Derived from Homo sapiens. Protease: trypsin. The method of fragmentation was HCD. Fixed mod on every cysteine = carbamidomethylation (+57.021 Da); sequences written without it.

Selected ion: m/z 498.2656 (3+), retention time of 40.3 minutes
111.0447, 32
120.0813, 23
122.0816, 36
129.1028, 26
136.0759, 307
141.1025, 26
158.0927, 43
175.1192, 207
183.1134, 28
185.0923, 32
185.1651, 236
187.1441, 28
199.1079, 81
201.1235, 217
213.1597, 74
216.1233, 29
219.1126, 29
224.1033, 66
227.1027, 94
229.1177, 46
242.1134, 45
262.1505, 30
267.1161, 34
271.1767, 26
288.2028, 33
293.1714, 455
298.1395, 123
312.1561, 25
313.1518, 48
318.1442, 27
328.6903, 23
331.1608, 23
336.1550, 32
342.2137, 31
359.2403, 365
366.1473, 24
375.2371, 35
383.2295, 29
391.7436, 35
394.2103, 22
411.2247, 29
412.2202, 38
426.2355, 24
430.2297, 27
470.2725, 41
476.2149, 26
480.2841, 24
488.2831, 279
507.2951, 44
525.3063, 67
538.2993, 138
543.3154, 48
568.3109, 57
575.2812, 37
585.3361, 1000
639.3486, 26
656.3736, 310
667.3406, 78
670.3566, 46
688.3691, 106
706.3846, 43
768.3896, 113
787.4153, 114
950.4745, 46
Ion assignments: 175.1192 -> y1 +R, 288.2028 -> y2 +L, 359.2403 -> y3 +A, 488.2831 -> y4 +E, 585.3361 -> y5 +P, 293.1714 -> y5^2+, 656.3736 -> y6 +A, 328.6903 -> y6^2+, 787.4153 -> y7 +M, 394.2103 -> y7^2+, 950.4745 -> y8 +Y, 213.1597 -> b2 +IV, 543.3154 -> b6, 706.3846 -> b7 +Y, 158.0927 -> y1-NH3, 271.1767 -> y2-NH3, 342.2137 -> y3-NH3, 470.2725 -> y4-H2O, 568.3109 -> y5-NH3, 639.3486 -> y6-NH3, 525.3063 -> b6-H2O, 688.3691 -> b7-H2O, 185.1651 -> a2, 199.1079 -> internal PE-CO, 227.1027 -> internal PE, 298.1395 -> internal APE, 318.1442 -> internal TAY-H2O, 331.1608 -> internal GTTA, 336.1550 -> internal TAY, 366.1473 -> internal AYM, 411.2247 -> internal PEAL, 136.0759 -> imm Y
Match: IVGTTAYMAPEALR
Conf.: firm
Next best: none in contention
PTMs: none
Calculated mass: 1491.7755 Da
Cleavages seen: 9 of 13
Protein: Interleukin-1 receptor-associated kinase 4 (IRAK4, Q9NWZ3)
Location: 348-361
Measured neutral mass: 1491.775 Da